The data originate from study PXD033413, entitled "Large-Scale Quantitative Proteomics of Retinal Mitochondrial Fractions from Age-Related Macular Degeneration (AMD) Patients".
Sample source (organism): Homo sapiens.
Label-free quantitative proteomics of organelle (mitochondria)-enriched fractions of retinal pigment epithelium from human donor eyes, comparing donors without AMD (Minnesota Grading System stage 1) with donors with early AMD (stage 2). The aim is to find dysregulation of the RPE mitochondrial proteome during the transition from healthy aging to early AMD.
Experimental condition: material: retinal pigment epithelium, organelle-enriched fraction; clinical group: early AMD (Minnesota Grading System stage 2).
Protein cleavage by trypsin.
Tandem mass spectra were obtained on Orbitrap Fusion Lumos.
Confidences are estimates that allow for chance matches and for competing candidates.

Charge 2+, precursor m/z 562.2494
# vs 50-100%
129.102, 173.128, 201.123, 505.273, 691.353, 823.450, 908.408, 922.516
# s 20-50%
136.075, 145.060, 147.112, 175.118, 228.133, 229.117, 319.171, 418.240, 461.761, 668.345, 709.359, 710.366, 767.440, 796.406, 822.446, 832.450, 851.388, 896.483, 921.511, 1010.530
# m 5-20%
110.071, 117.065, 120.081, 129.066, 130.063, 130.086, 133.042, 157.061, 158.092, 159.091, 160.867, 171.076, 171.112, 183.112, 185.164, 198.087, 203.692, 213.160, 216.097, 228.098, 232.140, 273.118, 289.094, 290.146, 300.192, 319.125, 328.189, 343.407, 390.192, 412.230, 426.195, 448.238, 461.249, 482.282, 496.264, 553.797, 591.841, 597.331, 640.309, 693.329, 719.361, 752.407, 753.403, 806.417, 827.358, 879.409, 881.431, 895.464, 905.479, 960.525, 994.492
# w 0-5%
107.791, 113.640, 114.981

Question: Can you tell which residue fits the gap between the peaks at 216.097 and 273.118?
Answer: A gap of 57.021 fits glycine (G), residue mass 57.021.

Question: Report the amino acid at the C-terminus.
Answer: Arginine (R)

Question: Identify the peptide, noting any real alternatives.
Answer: SGAGC[Carbamidomethyl]WSVSGR (prob. 0.99)

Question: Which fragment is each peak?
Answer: 117.065 -> a2+, 133.042 -> imm(C(cam)), 145.060 -> b2+, 158.092 -> y1-NH3+, 159.091 -> imm(W), 175.118 -> y1+, 198.087 -> b3-H2O+, 216.097 -> b3+, 232.140 -> y2+, 273.118 -> b4+, 289.094 -> internal AGC[Carbamidomethyl], 319.171 -> y3+, 418.240 -> y4+, 426.195 -> y7++, 505.273 -> y5+, 691.353 -> y6+, 851.388 -> y7+, 908.408 -> y8+

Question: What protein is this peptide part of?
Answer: Tripeptidyl-peptidase 1 (TPP1, O14773), residues 361 to 371.

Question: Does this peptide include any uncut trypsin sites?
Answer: Missed cleavages: none.

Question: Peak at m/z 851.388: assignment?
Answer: Identity of m/z 851.388: y7+ - the last 7 residues (CWSVSGR), charge 1+.